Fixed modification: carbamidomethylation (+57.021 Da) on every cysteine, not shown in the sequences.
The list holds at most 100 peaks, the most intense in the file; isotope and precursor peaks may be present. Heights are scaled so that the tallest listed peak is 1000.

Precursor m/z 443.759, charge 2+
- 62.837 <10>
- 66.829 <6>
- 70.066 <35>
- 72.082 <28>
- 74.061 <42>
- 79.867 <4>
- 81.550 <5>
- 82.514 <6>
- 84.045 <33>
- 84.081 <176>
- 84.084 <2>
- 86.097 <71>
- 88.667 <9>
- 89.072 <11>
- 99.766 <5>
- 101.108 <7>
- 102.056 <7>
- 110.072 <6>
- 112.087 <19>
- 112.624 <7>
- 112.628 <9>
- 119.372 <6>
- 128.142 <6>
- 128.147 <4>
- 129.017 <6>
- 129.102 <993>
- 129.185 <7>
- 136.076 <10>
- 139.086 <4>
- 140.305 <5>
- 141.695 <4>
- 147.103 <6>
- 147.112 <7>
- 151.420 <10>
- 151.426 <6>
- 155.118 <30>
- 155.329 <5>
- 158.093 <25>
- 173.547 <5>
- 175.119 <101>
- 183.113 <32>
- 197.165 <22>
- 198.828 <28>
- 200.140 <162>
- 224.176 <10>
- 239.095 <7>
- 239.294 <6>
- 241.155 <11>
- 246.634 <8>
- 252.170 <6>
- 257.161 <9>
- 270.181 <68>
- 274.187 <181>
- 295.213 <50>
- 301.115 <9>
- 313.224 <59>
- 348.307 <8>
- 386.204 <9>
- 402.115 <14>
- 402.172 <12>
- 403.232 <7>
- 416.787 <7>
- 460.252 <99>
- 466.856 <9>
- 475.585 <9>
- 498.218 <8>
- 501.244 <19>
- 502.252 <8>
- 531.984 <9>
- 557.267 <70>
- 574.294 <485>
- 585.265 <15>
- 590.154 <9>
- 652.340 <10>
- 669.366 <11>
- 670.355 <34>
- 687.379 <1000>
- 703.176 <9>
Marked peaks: 175.119 is y1 +R, 274.187 is y2 +V, 403.232 is y3 +E, 460.252 is y4 +G, 574.294 is y5 +N, 687.379 is y6 +L, 200.140 is b2 +AK, 313.224 is b3 +L, 158.093 is y1-NH3, 257.161 is y2-NH3, 386.204 is y3-NH3, 557.267 is y5-NH3, 669.366 is y6-H2O, 670.355 is y6-NH3, 183.113 is b2-NH3, 295.213 is b3-H2O, 301.115 is NGE internal, 72.082 is imm. V, 84.045 is imm. E-H2O, 84.081 is imm. K-NH3, 86.097 is imm. L/I, 101.108 is imm. K, 102.056 is imm. E, 112.087 is imm. R-NH3
Ranking: {"AKLNGEVR": 0.99}
Mods: none | Matched intensity: 63%

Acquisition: Taxon: Schistosoma mansoni. Conditions of this sample: material: esophageal fragment; time: adult, 45 days after mouse infection. Digestion of the proteins employed trypsin.